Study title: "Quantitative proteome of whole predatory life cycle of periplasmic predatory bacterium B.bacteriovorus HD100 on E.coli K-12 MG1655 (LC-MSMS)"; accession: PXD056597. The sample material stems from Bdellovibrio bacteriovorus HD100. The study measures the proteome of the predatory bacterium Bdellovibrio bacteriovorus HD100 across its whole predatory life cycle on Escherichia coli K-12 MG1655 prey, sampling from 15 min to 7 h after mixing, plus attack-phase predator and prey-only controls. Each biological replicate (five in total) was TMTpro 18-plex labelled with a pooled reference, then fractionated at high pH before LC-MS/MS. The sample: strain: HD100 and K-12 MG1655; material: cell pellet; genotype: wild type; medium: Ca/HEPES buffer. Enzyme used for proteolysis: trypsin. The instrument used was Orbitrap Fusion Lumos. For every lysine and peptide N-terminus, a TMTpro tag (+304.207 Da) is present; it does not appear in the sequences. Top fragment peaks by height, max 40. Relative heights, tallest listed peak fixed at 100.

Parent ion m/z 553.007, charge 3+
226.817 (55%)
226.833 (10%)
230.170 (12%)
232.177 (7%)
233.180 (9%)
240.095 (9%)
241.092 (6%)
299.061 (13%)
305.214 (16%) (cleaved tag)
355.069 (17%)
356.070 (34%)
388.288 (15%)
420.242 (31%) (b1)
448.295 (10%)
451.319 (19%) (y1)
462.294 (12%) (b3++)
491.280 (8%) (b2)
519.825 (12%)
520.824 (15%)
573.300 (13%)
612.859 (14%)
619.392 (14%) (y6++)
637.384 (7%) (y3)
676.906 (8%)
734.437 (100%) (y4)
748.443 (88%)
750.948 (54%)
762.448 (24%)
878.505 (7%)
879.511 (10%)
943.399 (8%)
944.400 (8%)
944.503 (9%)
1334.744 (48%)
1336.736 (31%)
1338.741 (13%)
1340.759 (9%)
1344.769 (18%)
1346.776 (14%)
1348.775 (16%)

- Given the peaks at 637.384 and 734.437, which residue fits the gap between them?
  Observed difference: 97.053. Matching residue: proline (P). Residue mass: 97.053.

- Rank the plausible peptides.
  DAKPGEK
Confidence: 0.98

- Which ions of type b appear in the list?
  b1, b2 and b3.

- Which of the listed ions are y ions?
  y1, y3, y4 and y6.

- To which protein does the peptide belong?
  FecR protein domain-containing protein (Bd3392, Q6MHZ2), residues 367 to 373.